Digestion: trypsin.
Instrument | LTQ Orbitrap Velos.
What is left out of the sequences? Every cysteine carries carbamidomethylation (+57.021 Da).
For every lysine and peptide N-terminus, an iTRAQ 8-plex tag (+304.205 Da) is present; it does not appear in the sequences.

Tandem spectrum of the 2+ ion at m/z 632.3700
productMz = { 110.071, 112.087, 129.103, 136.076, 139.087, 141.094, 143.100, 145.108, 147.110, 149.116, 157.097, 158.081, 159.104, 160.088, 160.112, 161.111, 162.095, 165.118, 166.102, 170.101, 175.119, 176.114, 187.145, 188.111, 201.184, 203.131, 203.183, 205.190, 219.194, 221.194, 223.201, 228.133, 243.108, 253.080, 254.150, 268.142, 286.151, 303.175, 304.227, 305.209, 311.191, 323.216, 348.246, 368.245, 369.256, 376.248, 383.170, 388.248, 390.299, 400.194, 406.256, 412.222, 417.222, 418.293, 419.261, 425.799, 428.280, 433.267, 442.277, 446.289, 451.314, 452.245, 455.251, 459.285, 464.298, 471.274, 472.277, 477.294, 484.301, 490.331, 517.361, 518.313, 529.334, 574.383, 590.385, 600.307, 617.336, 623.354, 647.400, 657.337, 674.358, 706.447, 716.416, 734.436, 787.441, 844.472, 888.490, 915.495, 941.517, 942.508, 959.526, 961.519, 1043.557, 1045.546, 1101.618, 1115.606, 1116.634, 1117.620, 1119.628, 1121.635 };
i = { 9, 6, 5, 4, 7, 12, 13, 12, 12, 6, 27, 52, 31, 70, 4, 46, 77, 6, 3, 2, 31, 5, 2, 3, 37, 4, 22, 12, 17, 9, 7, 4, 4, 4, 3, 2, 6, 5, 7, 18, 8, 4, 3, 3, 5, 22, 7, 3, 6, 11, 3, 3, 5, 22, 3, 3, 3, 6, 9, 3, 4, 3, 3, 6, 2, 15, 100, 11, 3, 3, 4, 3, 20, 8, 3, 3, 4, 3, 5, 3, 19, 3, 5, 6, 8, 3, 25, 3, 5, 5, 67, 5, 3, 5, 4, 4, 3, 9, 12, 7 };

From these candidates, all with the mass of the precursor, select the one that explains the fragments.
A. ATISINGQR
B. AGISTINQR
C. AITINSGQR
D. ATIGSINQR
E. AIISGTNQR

D: ATIGSINQR.

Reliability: 99%
Interpreted peaks: 112.087 is R-NH3 immonium; 175.119 is y1; 286.151 is y2-NH3; 303.175 is y2; 376.248 is b1; 400.194 is y3-NH3; 417.222 is y3; 459.285 is b2-H2O; 477.294 is b2; 590.385 is b3; 600.307 is y5-NH3; 617.336 is y5; 623.354 is p-H2O++; 647.400 is b4; 657.337 is y6-NH3; 674.358 is y6; 716.416 is b5-H2O; 734.436 is b5; 787.441 is y7; 888.490 is y8